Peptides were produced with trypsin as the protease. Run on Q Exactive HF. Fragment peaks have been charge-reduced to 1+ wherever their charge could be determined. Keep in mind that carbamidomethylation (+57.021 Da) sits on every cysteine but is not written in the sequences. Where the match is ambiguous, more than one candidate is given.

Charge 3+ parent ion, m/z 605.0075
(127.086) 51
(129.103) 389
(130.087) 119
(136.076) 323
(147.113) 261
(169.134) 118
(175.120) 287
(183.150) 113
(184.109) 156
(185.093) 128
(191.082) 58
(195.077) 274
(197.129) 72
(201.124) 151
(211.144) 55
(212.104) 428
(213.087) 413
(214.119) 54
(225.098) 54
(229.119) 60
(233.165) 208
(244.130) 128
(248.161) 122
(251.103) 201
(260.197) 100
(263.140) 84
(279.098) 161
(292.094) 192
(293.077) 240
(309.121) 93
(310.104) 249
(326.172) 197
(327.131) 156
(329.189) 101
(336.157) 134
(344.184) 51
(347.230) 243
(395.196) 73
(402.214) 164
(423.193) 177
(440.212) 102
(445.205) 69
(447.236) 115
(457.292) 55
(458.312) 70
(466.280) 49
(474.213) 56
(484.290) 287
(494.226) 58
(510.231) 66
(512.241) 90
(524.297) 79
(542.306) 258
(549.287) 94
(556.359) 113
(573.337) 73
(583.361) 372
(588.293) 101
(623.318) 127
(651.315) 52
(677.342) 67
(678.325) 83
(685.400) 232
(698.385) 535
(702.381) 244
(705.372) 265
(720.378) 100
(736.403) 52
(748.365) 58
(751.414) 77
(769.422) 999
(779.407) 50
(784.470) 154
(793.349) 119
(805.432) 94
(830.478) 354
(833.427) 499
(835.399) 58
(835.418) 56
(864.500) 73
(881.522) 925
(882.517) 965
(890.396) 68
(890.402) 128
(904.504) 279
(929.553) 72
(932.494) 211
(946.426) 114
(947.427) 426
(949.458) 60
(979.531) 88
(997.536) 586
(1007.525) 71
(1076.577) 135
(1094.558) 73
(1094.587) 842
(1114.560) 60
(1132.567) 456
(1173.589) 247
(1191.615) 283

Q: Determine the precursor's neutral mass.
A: From (m/z − 1.00728) × 3 we get 1812.001 Da.

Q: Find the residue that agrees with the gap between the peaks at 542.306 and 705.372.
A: Delta = 163.066; match: tyrosine (Y) (residue mass 163.063).

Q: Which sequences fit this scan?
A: RVGGATYQVPVEVKPGR
Assignment confidence: 99%
Other contenders: none

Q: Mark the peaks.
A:
175.120 y1
457.292 y4
556.359 y5
685.400 y6
784.470 y7
881.522 y8
542.306 b6
705.372 b7
833.427 b8
932.494 b9
864.500 y8-NH3
524.297 b6-H2O
263.140 b6-NH3^2
344.184 b7-H2O^2
805.432 a8
904.504 a9
136.076 Y immonium